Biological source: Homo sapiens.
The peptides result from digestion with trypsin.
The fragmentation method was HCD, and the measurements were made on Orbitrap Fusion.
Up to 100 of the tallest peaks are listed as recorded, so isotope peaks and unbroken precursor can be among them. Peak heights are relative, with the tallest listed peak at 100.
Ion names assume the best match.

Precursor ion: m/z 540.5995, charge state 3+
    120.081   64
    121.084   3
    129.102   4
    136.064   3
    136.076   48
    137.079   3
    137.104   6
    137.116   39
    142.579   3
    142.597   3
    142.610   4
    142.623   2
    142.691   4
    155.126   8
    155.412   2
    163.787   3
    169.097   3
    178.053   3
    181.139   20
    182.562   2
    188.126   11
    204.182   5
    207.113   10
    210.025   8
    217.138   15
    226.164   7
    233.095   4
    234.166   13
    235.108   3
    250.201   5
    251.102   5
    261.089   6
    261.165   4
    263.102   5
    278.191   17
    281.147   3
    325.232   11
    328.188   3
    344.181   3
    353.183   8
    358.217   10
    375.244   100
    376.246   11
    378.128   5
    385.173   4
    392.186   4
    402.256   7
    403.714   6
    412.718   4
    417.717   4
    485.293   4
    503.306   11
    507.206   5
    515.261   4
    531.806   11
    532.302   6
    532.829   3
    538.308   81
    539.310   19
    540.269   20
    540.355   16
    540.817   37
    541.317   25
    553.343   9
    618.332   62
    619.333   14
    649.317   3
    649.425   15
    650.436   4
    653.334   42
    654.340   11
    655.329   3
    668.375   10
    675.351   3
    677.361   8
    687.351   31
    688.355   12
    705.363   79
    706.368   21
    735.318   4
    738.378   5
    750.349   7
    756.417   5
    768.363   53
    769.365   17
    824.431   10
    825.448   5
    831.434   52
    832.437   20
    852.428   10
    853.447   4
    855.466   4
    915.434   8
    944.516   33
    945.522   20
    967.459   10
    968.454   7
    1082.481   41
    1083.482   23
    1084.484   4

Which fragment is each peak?
* 181.139 = y1
* 278.191 = y2
* 375.244 = y3
* 188.126 = y3++
* 538.308 = y4
* 653.334 = y5
* 768.363 = y6
* 915.434 = y7
* 234.166 = b2
* 402.256 = b4
* 503.306 = b5
* 618.332 = b6
* 705.363 = b7
* 353.183 = b7++
* 852.428 = b8
* 967.459 = b9
* 1082.481 = b10
* 261.165 = y2-NH3
* 358.217 = y3-NH3
* 750.349 = y6-H2O
* 217.138 = b2-NH3
* 485.293 = b5-H2O
* 687.351 = b7-H2O
* 344.181 = b7-H2O++
* 417.717 = b8-H2O++
* 824.431 = a8
* 169.097 = int. PA
* 207.113 = int. SF-CO
* 235.108 = int. SF
* 263.102 = int. FD
* 378.128 = int. FDD
* 385.173 = int. PATD
* 120.081 = imm F
* 136.076 = imm Y
* 121.084 = imm F M+1
* 137.079 = imm Y M+1
* 376.246 = y3 M+1
* 539.310 = y4 M+1
* 619.333 = b6 M+1
* 654.340 = y5 M+1
* 688.355 = b7-H2O M+1
* 706.368 = b7 M+1
* 769.365 = y6 M+1
* 968.454 = b9 M+1
* 1083.482 = b10 M+1
* 1084.484 = b10 M+2

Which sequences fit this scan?
AR(+6)PATDSFDDYPPR(+6) (99%)

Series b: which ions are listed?
b2, b4, b5, b6, b7, b8, b9 and b10.

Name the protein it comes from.
Eukaryotic translation initiation factor 4B (EIF4B, P23588), residues 201 to 214.

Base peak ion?
For m/z 375.244, the assignment is y3: the last 3 residues (PPR), charge 1+.